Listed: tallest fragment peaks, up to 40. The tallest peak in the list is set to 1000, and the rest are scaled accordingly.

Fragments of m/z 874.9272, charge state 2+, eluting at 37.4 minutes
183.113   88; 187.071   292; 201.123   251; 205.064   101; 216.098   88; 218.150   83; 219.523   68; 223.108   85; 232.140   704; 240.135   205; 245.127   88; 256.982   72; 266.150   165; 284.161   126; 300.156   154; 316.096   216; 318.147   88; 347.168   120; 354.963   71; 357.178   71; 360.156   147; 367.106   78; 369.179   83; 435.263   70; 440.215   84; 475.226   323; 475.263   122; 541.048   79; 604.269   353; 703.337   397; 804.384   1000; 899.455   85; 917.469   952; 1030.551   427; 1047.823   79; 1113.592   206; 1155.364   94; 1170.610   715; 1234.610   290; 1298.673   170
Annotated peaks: 804.384 [y8] | 917.469 [y9] | 1170.610 [y12-CH4SO] | 232.140 [y2] | 1030.551 [y10] | 703.337 [y7] | 604.269 [y6] | 475.226 [y5] | 187.071 [b2] | 1234.610 [y12] | 201.123 [int(LS)] | 1113.592 [y11-CH4SO] | 1298.673 [y13-CH4SO] | 300.156 [b3] | 347.168 [y3] | 205.064 [int(GM[+15.9949])] | 183.113 [int(LS-H2O)] | 318.147 [int(GM[+15.9949]I)] | 216.098 [int(SQ)] | 899.455 [y9-H2O] | 369.179 [b4-H2O] | 357.178 [int(VEGA)]
Putative peptide: GELSQGM[+15.9949]ILTVEGADGR (prob. 99%)
Modified residues: oxidation on M7
Chemical formula: C71H121N21O28S
Precursor mass error: -0.7 ppm
Cleavages seen: 11 of 16
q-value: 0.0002

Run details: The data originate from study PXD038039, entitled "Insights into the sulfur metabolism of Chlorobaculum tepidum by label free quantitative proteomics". This sample is of Chlorobaculum tepidum TLS origin. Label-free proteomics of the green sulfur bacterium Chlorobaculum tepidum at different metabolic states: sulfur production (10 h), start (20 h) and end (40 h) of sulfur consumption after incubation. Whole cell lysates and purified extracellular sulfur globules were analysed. Sample conditions: material: extracellular sulfur globules; time: 20 hours post incubation. Peptides were generated by digestion with trypsin. Ion dissociation was performed by HCD.